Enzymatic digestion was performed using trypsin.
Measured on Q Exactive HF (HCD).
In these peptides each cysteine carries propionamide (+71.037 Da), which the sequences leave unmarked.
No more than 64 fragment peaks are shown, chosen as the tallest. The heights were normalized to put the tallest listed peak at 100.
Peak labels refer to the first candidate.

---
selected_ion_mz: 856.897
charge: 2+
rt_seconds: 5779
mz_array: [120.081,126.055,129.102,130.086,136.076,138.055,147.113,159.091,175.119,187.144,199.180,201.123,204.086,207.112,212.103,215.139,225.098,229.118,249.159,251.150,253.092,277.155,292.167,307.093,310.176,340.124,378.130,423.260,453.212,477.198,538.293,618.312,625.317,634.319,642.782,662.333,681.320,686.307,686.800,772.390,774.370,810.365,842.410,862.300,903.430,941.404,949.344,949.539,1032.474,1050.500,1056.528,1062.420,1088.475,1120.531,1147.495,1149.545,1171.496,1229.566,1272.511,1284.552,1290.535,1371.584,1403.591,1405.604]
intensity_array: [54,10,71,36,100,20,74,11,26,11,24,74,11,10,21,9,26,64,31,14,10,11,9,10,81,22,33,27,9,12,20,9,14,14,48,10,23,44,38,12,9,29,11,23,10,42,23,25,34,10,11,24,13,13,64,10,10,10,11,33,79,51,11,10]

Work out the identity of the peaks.
y1+ at 147.113 | y2+ at 310.176 | y3+ at 423.260 | y4+ at 538.293 | y5+ at 625.317 | y6+ at 772.390 | y7+ at 903.430 | y8+ at 1032.474 | y9+ at 1147.495 | y10+ at 1284.552 | y10++ at 642.782 | y11+ at 1371.584 | y11++ at 686.307 | b2+ at 229.118 | b6+ at 681.320 | b7+ at 810.365 | b8+ at 941.404 | b9+ at 1088.475 | b11+ at 1290.535 | b12+ at 1403.591 | y1-H2O+ at 129.102 | y1-NH3+ at 130.086 | y2-H2O+ at 292.167 | b11-H2O+ at 1272.511 | a2+ at 201.123 | int. SH at 225.098 | int. IY-CO at 249.159 | int. HD at 253.092 | int. IY at 277.155 | int. SHD at 340.124 | int. ISHD at 453.212 | imm. F at 120.081 | imm. Y at 136.076

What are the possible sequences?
{"DLISHDEMFSDIYK": "high"}

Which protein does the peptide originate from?
Translationally-controlled tumor protein (TPT1, P13693), residues 6 to 19.

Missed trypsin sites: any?
No site was missed.

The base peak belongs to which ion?
What appears at m/z 136.076 is imm. Y, namely the immonium ion of tyrosine.